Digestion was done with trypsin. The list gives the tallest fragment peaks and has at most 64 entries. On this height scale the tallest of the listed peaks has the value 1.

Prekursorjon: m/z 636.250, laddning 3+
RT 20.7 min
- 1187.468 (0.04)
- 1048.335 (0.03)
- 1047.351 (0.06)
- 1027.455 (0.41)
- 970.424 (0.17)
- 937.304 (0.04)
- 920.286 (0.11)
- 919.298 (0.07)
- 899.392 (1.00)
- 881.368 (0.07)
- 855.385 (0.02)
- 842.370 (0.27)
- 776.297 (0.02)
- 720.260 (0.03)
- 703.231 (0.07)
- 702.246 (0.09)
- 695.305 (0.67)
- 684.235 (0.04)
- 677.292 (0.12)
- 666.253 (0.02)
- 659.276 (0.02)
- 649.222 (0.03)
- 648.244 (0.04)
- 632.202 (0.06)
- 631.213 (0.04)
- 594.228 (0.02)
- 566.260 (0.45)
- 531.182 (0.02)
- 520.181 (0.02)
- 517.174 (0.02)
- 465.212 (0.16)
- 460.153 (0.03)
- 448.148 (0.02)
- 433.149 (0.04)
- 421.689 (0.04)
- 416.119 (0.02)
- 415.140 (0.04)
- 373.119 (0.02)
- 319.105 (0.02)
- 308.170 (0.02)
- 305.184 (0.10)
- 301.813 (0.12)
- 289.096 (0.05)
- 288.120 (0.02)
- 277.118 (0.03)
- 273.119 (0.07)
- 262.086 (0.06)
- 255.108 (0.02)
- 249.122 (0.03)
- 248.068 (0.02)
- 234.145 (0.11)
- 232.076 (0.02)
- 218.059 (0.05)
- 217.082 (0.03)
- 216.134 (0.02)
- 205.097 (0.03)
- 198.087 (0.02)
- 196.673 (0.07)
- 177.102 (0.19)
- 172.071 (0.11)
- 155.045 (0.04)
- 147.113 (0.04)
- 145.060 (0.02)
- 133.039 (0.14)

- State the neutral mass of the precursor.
  Subtract 1.00728 from the m/z and multiply the result by 3: 1905.728 Da.

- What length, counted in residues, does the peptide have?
  Residues: 18.

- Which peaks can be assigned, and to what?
  y1 at 147.113, y2 at 234.145, y3 at 305.184, y4 at 465.212, y5 at 566.260, y6 at 695.305, y7 at 842.370, y7 2+ at 421.689, y8 at 899.392, y9 at 970.424, y10 at 1027.455, b2 at 172.071, b3 at 273.119, b4 at 433.149, b5 at 520.181, b6 at 649.222, b7 at 720.260, b9 at 937.304, y2-H2O at 216.134, y6-H2O at 677.292, b2-NH3 at 155.045, b3-H2O at 255.108, b4-H2O at 415.140, b4-NH3 at 416.119, b6-H2O at 631.213, b6-NH3 at 632.202, b7-H2O at 702.246, b7-NH3 at 703.231, b9-H2O at 919.298, b9-NH3 at 920.286, b11-H2O at 1047.351, b11-NH3 at 1048.335, internal GF-CO at 177.102, internal GF at 205.097, internal SE at 217.082, internal C[Carbamidomethyl]G at 218.059, internal AC[Carbamidomethyl] at 232.076, internal C[Carbamidomethyl]S at 248.068, internal FE-CO at 249.122, internal TC[Carbamidomethyl] at 262.086, internal FE at 277.118, internal SEA at 288.120, internal AC[Carbamidomethyl]G at 289.096, internal C[Carbamidomethyl]AS at 319.105, internal C[Carbamidomethyl]SEA at 448.148

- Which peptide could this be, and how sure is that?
  GNTC[Carbamidomethyl]SEAC[Carbamidomethyl]GAGFETC[Carbamidomethyl]ASK [almost certain, 99%]

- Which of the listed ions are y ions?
  y1, y2, y3, y4, y5, y6, y7, y8, y9 and y10.

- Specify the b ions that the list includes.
  b2, b3, b4, b5, b6, b7 and b9.